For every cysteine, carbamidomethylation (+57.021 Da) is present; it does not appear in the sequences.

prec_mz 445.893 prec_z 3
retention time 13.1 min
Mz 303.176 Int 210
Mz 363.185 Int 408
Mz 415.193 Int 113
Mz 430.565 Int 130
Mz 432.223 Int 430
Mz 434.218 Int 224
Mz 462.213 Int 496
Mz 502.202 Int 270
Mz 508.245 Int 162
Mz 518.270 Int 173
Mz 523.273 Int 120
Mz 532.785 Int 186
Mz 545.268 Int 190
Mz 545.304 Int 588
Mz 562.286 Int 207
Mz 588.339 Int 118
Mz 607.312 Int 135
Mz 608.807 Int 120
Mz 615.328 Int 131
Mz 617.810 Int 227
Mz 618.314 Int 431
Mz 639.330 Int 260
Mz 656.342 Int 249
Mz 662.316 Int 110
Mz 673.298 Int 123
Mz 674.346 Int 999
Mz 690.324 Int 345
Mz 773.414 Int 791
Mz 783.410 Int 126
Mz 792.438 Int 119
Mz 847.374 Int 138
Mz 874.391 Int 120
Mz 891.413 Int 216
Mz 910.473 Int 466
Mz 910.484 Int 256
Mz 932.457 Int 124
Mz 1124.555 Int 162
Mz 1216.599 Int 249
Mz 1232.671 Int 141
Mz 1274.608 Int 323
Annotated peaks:
y2 303.176
y3 432.223
y4 545.304
y5 674.346
y6 773.414
y7 910.473
y9(2+) 562.286
y10(2+) 617.810
b6 662.316
y3-NH3 415.193
y5-H2O 656.342
y10-H2O 1216.599
y10-H2O(2+) 608.807
b9-H2O(2+) 508.245
Rank 1: TQ(-17.03)NVHVEIEQR (confidence 0.60); else TQN(-17.03)VHVEIEQR (confidence 0.15); else another sequence or form (confidence 0.25)
Observed mass: 1334.657 Da

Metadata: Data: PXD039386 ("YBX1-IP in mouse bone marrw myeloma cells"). Source organism: Mus musculus. Conditions of this sample: material: bone marrow myeloma cells; treatment: immunoprecipitation with anti-YBX1 antibody; extract: YBX1 immunoprecipitate, in-gel trypsin digest. Proteins were subjected to digestion with trypsin. MS instrument: Q Exactive HF | fragmentation: CID.